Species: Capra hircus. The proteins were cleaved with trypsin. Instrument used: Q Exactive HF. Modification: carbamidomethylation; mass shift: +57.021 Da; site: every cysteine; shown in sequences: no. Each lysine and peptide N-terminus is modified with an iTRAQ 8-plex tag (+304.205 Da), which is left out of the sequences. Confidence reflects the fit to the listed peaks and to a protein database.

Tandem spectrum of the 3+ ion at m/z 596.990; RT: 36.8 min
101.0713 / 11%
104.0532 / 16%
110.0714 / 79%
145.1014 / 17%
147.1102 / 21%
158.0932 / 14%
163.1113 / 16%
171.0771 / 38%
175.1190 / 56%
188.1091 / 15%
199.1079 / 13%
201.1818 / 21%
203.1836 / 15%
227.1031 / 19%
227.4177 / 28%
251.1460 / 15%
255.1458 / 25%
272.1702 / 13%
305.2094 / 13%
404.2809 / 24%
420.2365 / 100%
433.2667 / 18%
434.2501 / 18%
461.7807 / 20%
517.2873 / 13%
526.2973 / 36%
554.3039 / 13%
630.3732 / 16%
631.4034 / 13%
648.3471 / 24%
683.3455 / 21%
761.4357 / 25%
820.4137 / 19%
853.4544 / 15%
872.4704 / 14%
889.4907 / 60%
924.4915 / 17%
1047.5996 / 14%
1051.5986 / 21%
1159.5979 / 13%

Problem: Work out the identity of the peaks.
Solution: {"imm. H": 110.07, "y1-NH3": 158.09, "y1": 175.12, "cleaved tag": 305.21, "b1": 420.24, "b2": 517.29, "y4": 554.30, "b3": 630.37, "y5": 683.35, "y6": 820.41, "y9": 1159.60}

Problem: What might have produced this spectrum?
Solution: DPLPELHEELHR
Confidence: 0.99
Competing matches: none